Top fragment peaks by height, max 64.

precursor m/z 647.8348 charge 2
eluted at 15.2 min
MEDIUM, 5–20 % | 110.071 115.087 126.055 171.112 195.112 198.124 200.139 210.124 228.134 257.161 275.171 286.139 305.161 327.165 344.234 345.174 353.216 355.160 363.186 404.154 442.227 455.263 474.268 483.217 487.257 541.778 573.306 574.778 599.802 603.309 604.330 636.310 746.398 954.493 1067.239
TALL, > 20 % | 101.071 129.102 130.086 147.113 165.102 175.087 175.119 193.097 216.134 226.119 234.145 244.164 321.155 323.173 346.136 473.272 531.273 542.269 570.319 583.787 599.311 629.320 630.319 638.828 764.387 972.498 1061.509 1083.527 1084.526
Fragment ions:
147.113	y(1) +K
234.145	y(2) +S
363.186	y(3) +E
531.273	y(5) +PA
746.398	y(7) +SK
972.498	y(9) +PE
599.311	y(11)(2+) +PQ
195.112	b(2) +PP
323.173	b(3) +Q
636.310	b(6) +PES
764.387	b(7) +K
1061.509	b(10) +PAE
574.778	b(11)(2+) +S
129.102	y(1)-H2O
130.086	y(1)-NH3
216.134	y(2)-H2O
345.174	y(3)-H2O
954.493	y(9)-H2O
1083.527	y(10)-NH3
541.778	y(10)-H2O(2+)
542.269	y(10)-NH3(2+)
305.161	b(3)-H2O
638.828	precursor-H2O(2+)
355.160	internal QPE
442.227	internal PESK
101.071	Imm-Q
Best hit: PPQPESKPAESK (very high, 99%)
Mods: none | Calculated monoisotopic mass: 1293.6565 Da | Precursor mass error: -1.1 ppm | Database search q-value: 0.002 | Species: Marchantia polymorpha | Measured neutral mass: 1293.655 Da | Order not shown by the fragments: P4-E5, P8-A9

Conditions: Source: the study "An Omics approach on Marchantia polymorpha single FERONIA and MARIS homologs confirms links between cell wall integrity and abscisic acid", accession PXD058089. Organism: Marchantia polymorpha. Sample details: run type: fraction series; material: thallus with rhizoids; pooled conditions: Tak-1, Tak-2, Mpfer-1, Mpmri-1; extract: strong cation exchange fractionation; fraction: SCX fraction 5. Cleavage enzyme: trypsin. The instrument was Q Exactive Plus, and the fragmentation method was HCD.